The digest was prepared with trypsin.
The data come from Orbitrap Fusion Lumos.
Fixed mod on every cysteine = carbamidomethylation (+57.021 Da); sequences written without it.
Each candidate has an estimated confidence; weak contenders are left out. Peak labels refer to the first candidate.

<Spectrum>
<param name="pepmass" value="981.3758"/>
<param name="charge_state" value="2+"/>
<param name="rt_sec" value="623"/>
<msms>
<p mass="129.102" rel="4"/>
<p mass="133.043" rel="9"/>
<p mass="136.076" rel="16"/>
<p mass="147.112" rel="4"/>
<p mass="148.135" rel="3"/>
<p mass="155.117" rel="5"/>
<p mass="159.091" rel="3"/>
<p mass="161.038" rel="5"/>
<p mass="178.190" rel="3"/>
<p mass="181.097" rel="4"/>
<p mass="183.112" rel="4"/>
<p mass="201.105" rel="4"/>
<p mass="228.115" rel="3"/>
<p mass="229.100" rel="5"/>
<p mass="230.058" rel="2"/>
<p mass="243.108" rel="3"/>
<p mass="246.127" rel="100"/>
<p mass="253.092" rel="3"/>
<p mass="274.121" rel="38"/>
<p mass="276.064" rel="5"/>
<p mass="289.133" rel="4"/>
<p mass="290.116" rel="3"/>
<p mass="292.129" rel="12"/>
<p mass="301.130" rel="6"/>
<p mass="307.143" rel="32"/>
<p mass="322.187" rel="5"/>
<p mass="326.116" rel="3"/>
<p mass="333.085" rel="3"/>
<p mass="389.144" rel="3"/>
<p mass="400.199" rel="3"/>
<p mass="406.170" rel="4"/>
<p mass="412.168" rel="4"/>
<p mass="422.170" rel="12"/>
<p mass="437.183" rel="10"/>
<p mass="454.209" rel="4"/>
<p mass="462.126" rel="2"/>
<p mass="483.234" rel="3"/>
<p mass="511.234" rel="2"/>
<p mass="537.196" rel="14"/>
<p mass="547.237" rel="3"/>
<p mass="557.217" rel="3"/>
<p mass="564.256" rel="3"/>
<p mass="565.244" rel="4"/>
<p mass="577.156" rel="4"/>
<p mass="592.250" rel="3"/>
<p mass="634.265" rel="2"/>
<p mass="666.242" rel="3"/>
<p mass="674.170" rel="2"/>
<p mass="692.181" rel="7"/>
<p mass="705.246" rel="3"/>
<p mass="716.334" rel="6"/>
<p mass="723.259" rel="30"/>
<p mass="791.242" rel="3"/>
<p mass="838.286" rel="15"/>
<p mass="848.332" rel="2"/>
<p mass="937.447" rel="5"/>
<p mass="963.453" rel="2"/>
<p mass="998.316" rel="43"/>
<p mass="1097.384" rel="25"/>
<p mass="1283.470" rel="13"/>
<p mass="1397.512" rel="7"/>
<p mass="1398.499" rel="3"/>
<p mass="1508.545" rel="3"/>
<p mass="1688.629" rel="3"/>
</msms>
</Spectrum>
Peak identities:
246.127 a2
998.316 y8
274.121 b2
307.143 y2
723.259 y6
1097.384 y9
136.076 imm. Y
838.286 y7
537.196 y4
1283.470 y10
292.129 internal-YQ
422.170 y3
437.183 b3
133.043 a1
1397.512 y11
301.130 internal-NW
276.064 internal-CD
565.244 b4
406.170 internal-YQN
147.112 y1
129.102 y1-H2O
289.133 y2-H2O
159.091 imm. W
290.116 y2-NH3
333.085 internal-CDG
1688.629 y13
666.242 y5
243.108 internal-QN
592.250 internal-YQNW
705.246 y6-H2O
400.199 internal-NWV
1508.545 y12-NH3
547.237 b4-H2O
848.332 b6-NH3
462.126 internal-CDGE
Candidates: {"CIYQNWVCDGEDDCK": "confident"}
Calculated monoisotopic mass: 1960.7390 Da; Precursor error: -1.0 ppm; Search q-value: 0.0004; Residues whose order the peaks leave open: C1-I2